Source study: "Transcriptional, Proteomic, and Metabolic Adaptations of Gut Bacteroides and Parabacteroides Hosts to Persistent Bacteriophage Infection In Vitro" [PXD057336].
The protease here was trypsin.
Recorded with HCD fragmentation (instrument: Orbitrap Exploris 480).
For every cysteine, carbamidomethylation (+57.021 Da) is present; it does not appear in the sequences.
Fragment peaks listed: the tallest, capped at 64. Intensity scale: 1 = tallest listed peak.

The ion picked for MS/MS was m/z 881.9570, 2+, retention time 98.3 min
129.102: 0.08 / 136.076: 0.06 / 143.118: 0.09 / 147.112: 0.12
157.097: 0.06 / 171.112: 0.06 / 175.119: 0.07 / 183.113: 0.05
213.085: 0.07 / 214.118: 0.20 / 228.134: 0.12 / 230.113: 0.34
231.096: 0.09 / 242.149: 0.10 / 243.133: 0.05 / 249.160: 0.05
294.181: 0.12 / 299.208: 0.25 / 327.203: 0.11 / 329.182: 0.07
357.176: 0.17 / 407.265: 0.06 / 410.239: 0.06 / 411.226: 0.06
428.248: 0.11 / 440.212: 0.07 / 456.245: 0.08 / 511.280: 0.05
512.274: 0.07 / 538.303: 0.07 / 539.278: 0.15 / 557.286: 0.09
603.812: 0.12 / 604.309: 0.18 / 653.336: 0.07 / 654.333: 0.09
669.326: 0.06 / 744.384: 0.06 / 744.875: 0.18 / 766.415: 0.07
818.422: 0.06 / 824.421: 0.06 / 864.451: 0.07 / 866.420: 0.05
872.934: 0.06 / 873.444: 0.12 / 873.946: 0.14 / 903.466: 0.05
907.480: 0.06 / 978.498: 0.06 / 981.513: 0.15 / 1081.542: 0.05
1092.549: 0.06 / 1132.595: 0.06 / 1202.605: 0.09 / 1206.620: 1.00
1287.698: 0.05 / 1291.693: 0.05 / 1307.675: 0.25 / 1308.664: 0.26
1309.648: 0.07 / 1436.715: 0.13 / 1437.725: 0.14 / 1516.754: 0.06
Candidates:
1. VGGLETPQSQLDMLFK [near certain, 99%]
Calculated mass: 1761.8971 Da; Error: +1.3 ppm; Intensity explained: 63%; Bond coverage: 12 of 15; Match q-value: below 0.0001; Measured neutral mass: 1761.899 Da
Labelled peaks: 129.102 a2; 143.118 internal-GL-28; 147.112 y1; 157.097 b2; 171.112 internal-GL; 213.085 internal-ET-18; 214.118 b3; 228.134 internal-GGL; 231.096 internal-ET; 242.149 internal-QL; 243.133 internal-LE; 294.181 y2; 299.208 a4; 327.203 b4; 329.182 internal-SQL; 357.176 internal-QLD; 407.265 y3; 428.248 a5; 456.245 b5; 538.303 y4; 539.278 b6-18; 557.286 b6; 603.812 y10^2+; 653.336 y5; 766.415 y6; 873.444 precursor-17^2+; 873.946 precursor-17^2+ isotope; 981.513 y8; 1206.620 y10; 1307.675 y11; 1436.715 y12; 1437.725 y12 isotope